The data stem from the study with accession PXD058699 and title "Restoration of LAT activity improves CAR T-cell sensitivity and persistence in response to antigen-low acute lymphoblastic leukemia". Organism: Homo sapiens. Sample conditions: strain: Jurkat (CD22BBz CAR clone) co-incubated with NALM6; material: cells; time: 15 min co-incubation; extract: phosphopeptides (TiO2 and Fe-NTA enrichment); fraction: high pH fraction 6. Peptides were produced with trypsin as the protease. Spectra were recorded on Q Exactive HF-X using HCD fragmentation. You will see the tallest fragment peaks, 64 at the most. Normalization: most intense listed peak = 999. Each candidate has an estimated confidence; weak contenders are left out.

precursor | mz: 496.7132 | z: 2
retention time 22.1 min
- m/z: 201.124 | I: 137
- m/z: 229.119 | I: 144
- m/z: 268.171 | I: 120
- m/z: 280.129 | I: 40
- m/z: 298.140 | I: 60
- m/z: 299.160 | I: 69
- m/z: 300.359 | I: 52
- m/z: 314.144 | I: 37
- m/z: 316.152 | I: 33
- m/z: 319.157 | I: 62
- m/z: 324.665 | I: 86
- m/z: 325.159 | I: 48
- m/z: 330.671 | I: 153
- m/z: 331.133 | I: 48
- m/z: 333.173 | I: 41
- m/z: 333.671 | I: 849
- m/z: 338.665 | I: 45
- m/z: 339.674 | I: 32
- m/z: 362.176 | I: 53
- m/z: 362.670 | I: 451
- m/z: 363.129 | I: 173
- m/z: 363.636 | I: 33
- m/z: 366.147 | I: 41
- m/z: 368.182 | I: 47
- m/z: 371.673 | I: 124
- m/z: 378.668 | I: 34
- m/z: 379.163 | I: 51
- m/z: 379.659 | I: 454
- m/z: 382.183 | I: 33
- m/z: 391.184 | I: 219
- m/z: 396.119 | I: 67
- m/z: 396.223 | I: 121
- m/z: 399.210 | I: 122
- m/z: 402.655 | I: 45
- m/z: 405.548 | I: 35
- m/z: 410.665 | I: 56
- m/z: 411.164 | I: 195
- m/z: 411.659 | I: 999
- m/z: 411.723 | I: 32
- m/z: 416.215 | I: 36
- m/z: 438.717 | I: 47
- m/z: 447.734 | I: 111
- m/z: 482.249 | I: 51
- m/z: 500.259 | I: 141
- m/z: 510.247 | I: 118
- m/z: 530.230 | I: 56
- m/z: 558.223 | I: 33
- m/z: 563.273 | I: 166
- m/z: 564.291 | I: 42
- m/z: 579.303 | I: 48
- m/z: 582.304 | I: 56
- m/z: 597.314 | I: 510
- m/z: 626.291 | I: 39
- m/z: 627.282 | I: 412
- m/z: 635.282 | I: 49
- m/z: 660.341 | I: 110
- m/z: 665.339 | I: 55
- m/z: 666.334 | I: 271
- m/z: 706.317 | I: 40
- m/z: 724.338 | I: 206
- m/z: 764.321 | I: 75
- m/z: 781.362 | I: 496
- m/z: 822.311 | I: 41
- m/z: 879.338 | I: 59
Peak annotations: a2 at 201.124 | b2 at 229.119 | y2 at 268.171 | b3-98 at 298.140 | y5(2+) at 299.160 | y6-98(2+) at 333.671 | y3-17 at 382.183 | y7-98(2+) at 391.184 | b3 at 396.119 | y3 at 399.210 | y4-18 at 482.249 | y4 at 500.259 | y5-18 at 579.303 | y5 at 597.314 | b6-98 at 627.282 | y6-98 at 666.334 | y6 at 764.321 | y7-98 at 781.362 | y7 at 879.338
Sequence: LDS(+79.97)PTMSR(+6.02) (0.99)
Elemental formula: C30[13C]6H64N11O17PS | Mass error: -2.3 ppm | Intensity explained: 45% | Backbone bonds with an ion: 6 of 7 | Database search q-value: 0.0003